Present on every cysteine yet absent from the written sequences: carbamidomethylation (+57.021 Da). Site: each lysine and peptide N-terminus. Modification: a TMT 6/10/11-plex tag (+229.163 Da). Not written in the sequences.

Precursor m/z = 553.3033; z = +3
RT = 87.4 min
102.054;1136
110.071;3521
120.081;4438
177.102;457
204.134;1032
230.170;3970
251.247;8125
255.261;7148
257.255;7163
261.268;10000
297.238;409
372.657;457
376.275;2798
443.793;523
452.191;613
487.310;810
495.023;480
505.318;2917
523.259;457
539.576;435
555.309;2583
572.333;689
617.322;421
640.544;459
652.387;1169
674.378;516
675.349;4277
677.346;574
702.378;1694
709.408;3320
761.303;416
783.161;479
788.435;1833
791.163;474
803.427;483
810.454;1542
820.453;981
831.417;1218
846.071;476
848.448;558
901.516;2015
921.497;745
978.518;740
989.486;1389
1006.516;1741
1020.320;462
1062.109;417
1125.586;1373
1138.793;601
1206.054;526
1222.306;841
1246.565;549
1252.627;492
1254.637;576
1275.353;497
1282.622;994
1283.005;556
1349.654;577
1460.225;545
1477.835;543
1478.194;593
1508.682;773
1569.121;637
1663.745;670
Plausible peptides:
1) RGEFETGFEK (0.99)
Modifications: only the fixed ones | Mass error: +0.2 ppm | Share of listed intensity explained: 35% | From protein: Peptide chain release factor subunit 3 (MGAL_10B041254, A0A8B6GPZ6) | Position in protein: 272-281 | Measured neutral mass: 1656.888 Da | Order not fixed by the main ion series: R1-E3, F4-E5
Explained peaks:
102.054,immonium E
120.081,immonium F
230.170,intact tag
376.275,y1
487.310,y2-H2O
505.318,y2
555.309,b3-NH3
572.333,b3
652.387,y3
702.378,b4-NH3
709.408,y4
810.454,y5
820.453,a5
831.417,b5-NH3
848.448,b5
978.518,a7
989.486,b7-NH3
1006.516,b7
1254.637,a9
1282.622,b9

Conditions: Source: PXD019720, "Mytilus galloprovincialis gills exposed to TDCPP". In terms of species, the sample is from Mytilus galloprovincialis. The proteins underwent trypsin digestion. The data come from LTQ Orbitrap Elite.